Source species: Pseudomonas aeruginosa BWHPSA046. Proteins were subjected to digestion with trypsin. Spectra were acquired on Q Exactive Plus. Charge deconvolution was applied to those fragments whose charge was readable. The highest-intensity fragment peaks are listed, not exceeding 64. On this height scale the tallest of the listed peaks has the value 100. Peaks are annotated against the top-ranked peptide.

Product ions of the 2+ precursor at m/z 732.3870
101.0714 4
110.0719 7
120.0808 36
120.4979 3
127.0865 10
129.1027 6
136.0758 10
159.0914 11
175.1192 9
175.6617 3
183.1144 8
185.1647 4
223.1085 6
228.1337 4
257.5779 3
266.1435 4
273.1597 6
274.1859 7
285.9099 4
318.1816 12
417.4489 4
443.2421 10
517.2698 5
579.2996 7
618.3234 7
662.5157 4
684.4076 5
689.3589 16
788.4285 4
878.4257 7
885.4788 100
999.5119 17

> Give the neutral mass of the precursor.
The value is 1462.759 Da, the product of (m/z − 1.00728) and 2.

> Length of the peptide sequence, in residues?
Its length is 14 residues.

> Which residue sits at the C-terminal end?
The residue is arginine (R).

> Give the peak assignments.
175.1192,y1
274.1859,y2
517.2698,y5
618.3234,y6
689.3589,y7
788.4285,y8
885.4788,y9
443.2421,y9(2+)
999.5119,y10
318.1816,b3
579.2996,b5
120.0808,F immonium

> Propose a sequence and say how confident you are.
IGFFNPVATGGEVR
Match confidence: 99%

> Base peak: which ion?
m/z 885.4788 represents y9, namely the last 9 residues (PVATGGEVR), charge 1+.